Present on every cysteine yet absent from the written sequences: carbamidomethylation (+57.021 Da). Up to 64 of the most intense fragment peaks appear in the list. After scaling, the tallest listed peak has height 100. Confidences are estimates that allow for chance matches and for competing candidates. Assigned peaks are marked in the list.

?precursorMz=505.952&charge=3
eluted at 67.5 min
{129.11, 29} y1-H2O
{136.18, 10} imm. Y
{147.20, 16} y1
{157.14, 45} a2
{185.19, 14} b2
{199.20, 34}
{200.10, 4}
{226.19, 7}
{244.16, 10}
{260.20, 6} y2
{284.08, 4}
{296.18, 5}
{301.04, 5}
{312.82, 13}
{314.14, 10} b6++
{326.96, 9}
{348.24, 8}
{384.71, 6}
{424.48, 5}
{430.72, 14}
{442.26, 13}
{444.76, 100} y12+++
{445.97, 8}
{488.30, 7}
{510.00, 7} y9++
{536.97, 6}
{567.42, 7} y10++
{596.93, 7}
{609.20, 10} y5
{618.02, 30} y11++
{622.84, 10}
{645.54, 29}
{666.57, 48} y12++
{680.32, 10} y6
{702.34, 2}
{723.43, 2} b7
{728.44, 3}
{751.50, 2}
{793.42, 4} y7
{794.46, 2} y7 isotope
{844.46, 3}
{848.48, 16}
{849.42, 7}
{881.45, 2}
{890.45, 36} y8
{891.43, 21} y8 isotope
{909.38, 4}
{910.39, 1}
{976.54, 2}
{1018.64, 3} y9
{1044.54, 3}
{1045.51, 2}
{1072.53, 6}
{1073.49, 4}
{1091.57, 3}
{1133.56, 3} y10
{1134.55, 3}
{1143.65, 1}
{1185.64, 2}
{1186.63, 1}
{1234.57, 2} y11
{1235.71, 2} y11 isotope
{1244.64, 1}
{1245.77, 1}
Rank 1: ALPTDKPLAS[+27.9949]AYLK
Estimated confidence: 75%
Precursor neutral mass: 1514.834 Da

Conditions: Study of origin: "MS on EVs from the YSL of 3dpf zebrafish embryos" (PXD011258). Organism of origin: Danio rerio. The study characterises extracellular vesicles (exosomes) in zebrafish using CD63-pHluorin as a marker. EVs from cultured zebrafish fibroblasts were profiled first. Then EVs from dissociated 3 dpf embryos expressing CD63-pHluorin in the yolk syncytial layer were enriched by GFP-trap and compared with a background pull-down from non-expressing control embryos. Recorded for this sample: material: extracellular vesicles. The peptides come from proteins digested with trypsin. Setup: LTQ Orbitrap, HCD. Fragment m/z values are accurate only to about 0.5.